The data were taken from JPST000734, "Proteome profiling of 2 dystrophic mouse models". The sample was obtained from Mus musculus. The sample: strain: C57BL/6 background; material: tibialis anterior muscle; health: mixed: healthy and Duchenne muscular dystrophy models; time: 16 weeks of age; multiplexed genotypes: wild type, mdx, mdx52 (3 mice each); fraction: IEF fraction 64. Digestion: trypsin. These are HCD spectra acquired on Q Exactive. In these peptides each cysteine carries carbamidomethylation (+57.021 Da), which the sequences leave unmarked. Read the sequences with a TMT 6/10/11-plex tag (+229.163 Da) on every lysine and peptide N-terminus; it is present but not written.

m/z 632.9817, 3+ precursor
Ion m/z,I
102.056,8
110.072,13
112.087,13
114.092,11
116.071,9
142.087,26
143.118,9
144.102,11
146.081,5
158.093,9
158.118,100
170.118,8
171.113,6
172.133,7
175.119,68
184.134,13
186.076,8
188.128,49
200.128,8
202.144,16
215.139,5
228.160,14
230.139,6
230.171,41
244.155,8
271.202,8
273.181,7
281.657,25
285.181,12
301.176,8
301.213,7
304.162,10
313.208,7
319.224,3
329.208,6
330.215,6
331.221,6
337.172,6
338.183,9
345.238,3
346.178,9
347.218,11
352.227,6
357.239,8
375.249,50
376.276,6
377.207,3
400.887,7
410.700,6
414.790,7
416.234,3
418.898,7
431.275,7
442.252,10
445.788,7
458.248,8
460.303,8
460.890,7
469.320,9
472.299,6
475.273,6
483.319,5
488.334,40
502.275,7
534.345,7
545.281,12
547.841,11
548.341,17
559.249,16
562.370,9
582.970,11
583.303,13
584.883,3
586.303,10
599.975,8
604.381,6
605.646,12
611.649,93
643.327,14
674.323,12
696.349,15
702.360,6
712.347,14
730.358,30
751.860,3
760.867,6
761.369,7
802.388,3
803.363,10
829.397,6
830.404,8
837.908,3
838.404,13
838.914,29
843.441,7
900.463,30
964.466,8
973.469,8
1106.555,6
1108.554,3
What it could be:
1) M(ox)EGSGSLGLEESGSRR: 99%
Modified residues: oxidation on M1; Explained intensity: 38%; Bonds covered: 9 of 15; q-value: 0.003; Residues whose order the peaks leave open: G3-G8, G13-S14
Matched peaks: y1 at 175.119, y2 at 331.221, y4 at 475.273, y5++ at 281.657, y6++ at 346.178, y7++ at 410.700, y14++ at 696.349, y15++ at 760.867, b1 at 377.207, b8 at 964.466, y1-NH3 at 158.093, y2-H2O at 313.208, y4-NH3 at 458.248, y5-NH3 at 545.281, y6-NH3 at 674.323, y6-H2O++ at 337.172, y7-H2O at 802.388, y7-NH3 at 803.363, y9-NH3 at 973.469, y15-H2O++ at 751.860, b2-CH4SO at 442.252, b4-CH4SO at 586.303, b5-CH4SO at 643.327, b6-CH4SO at 730.358, b7-CH4SO at 843.441, b8-CH4SO at 900.463, parent-CH4SO+++ at 611.649, E immonium at 102.056, R-NH3 immonium at 112.087, cleaved tag at 230.171, y15++ 13C at 761.369